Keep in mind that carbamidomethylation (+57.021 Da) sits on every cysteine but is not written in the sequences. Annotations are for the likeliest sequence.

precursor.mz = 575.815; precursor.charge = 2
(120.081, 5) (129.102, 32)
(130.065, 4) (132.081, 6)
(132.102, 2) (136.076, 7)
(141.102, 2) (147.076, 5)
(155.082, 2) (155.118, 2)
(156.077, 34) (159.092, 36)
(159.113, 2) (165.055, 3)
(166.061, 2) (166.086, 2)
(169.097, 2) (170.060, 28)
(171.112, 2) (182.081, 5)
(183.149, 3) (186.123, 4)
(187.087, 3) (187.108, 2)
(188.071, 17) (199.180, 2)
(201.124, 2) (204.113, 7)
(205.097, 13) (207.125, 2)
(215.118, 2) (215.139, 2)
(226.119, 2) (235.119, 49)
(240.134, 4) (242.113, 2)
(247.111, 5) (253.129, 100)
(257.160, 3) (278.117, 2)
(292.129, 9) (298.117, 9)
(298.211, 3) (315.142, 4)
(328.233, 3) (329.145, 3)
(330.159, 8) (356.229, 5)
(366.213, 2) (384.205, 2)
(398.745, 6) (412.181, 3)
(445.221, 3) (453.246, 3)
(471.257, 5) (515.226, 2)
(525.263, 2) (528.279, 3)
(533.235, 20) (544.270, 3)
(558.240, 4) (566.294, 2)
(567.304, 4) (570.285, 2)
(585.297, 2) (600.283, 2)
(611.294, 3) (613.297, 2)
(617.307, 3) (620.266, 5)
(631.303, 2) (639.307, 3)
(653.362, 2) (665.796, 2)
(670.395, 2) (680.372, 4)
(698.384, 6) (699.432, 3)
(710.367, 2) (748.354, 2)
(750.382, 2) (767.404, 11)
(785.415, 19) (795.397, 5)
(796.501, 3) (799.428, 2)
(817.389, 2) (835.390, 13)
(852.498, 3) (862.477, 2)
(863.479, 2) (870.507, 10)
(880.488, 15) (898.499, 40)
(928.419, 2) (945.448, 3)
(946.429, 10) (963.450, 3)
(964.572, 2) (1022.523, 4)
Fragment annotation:
156.077 y1 +H
253.129 y2 +P
366.213 y3 +I
453.246 y4 +S
680.372 y7 +GGL
795.397 y8 +D
1022.523 y11 +GAV
186.123 b2 +KG
257.160 b3 +A
356.229 b4 +V
471.257 b5 +D
528.279 b6 +G
585.297 b7 +G
698.384 b8 +L
785.415 b9 +S
898.499 b10 +I
235.119 y2-H2O
169.097 b2-NH3
240.134 b3-NH3
767.404 b9-H2O
384.205 b9-H2O^2
880.488 b10-H2O
328.233 a4
870.507 a10
567.304 p-NH3^2
329.145 internal-VDGG
Rank 1: KGAVDGGLSIPH
Probability: 0.99
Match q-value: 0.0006
Protein match: Large ribosomal subunit protein uL18 (RPL5, P46777)
Measured neutral mass: 1149.615 Da
Residues whose order the peaks leave open: none

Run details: The sample was sourced from Homo sapiens. The study asks whether arginines in the RG-rich regions of the human RNA-binding protein PRRC2B are methylated. HA-tagged PRRC2B was immunoprecipitated from transfected HEK 293T cells, digested with chymotrypsin and analysed by LC-MS/MS to map methylated arginines. Recorded for this sample: strain: HEK 293T; extract: chymotrypsin digest. Proteins were subjected to digestion with chymotrypsin. The instrument was Q Exactive, and the fragmentation method was HCD.